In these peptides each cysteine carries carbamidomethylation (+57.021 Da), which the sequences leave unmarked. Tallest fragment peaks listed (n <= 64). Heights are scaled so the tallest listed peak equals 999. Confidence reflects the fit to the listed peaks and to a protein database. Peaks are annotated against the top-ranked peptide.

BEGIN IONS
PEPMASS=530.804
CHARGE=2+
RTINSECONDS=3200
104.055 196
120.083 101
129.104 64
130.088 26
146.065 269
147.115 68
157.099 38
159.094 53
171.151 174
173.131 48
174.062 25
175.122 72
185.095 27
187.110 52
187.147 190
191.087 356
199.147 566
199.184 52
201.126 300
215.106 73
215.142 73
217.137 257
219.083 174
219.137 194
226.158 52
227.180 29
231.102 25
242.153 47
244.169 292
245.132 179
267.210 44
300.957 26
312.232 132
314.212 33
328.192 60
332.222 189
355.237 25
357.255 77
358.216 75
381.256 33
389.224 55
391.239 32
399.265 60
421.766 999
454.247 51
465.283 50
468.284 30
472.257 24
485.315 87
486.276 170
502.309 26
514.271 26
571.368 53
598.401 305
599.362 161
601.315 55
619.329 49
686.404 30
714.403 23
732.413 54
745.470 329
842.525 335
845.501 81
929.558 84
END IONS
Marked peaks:
147.115,y1
244.169,y2
357.255,y3
485.315,y4
598.401,y5
745.470,y6
842.525,y7
421.766,y7²⁺
929.558,y8
465.283,y8²⁺
219.083,b2
129.104,y1-H2O
130.088,y1-NH3
226.158,y2-H2O
468.284,y4-NH3
191.087,a2
157.099,internal-SP-CO
185.095,internal-SP
217.137,internal-PF-CO
242.153,internal-LQ
245.132,internal-PF
355.237,internal-LQL
358.216,internal-PFL
389.224,internal-FLQ
486.276,internal-PFLQ
502.309,internal-FLQL
599.362,internal-PFLQL
104.055,Imm-M
120.083,Imm-F
Suggested sequence: MSPFLQLPK (0.99)
Modified residues: none
Elemental formula: C50H81N11O12S
Theoretical neutral mass: 1059.5787 Da
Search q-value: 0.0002

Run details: The sample: material: bacterial cells; medium: meat simulation medium; time: exponential growth phase. Enzyme: trypsin. Measured on Q Exactive HF-X (HCD).